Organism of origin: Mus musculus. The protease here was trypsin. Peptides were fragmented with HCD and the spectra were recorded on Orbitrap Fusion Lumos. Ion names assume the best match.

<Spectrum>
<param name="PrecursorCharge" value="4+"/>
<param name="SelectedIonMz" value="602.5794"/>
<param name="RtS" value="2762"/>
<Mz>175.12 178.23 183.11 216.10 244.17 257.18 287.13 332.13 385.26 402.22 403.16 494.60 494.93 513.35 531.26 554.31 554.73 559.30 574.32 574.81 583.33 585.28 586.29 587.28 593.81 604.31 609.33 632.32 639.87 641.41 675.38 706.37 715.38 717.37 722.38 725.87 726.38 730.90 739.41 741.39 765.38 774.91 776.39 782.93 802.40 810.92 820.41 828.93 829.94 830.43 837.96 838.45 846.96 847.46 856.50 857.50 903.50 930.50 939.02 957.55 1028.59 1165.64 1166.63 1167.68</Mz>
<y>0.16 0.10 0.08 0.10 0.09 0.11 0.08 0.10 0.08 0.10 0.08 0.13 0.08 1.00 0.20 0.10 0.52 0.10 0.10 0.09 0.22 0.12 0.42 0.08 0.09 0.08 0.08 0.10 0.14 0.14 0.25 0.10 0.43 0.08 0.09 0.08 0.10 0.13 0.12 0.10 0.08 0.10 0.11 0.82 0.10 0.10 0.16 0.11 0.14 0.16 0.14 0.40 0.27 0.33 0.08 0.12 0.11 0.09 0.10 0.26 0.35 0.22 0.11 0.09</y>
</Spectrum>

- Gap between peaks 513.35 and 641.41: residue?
  With a residue mass of 128.06, glutamine (Q) matches the gap of 128.06.

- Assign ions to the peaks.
  y4 = 513.35; y4++ = 257.18; y5 +Q = 641.41; y7 +SQ = 856.50; y8 +T = 957.55; y9 +A = 1028.59; y10 +H = 1165.64; y10++ = 583.33; y11++ +L = 639.87; y12++ +A = 675.38; y13++ +Q = 739.41; y14++ +S = 782.93; y15++ +Q = 846.96; y16++ +L = 903.50; y17++ +A = 939.02; b4 = 402.22; b5 +E = 531.26; b7 +AL = 715.38; b14++ = 725.87; b15++ +T = 776.39; b18+++ +SQQ = 632.32; y10-H2O++ = 574.32; y10-NH3++ = 574.81; y13-NH3++ = 730.90; y15-H2O++ = 837.96; y15-NH3++ = 838.45; y17-NH3++ = 930.50; b2-NH3 = 183.11; b6-NH3 = 585.28; b14-NH3++ = 717.37; b16-H2O++ = 810.92; int QS = 216.10; int SQA = 287.13; int AME = 332.13; int AAME = 403.16; y15++ isotope = 847.46

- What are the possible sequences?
  1) KAAMEALQSQALHATSQQPLRK - almost certain